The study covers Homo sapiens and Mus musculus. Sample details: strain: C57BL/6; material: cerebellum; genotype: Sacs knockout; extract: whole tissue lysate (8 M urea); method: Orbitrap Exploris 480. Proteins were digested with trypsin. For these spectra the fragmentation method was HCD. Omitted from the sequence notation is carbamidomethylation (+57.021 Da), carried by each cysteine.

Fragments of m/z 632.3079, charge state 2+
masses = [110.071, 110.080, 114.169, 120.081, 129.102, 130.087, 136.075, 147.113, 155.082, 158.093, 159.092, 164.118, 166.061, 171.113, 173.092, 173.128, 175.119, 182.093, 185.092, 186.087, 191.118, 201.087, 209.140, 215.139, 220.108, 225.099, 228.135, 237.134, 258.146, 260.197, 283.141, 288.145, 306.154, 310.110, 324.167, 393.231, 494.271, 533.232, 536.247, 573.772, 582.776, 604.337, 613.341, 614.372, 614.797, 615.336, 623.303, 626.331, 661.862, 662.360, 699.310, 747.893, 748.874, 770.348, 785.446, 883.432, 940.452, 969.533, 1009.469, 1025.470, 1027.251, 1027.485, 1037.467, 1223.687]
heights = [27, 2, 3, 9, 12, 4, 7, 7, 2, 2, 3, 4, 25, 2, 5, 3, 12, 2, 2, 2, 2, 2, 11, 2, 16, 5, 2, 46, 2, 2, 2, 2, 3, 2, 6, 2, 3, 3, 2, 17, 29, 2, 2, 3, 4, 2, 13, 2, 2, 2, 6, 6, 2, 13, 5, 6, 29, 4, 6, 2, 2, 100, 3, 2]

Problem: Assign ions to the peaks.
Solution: 1027.485: y9 | 237.134: b2 | 940.452: y8 | 582.776: y10²⁺ | 110.071: imm(H) | 573.772: y10-H2O²⁺ | 770.348: y6 | 623.303: parent-H2O²⁺ | 175.119: y1 | 209.140: a2 | 136.075: imm(Y) | 1009.469: y9-H2O | 883.432: y7 | 699.310: y5 | 324.167: b3 | 225.099: int. HS | 494.271: b5 | 306.154: b3-H2O | 171.113: int. GL | 258.146: int. SGL | 536.247: y4 | 158.093: y1-NH3

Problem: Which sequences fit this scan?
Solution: VHSGLAYTMER
Chance of being right: 99%

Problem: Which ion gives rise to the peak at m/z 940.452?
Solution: That's y8 at m/z 940.452, in other words the last 8 residues (GLAYTMER), charge 1+.

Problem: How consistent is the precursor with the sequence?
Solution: Error -5.1 ppm vs. calculated m/z 632.3112.

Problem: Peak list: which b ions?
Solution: b2, b3 and b5.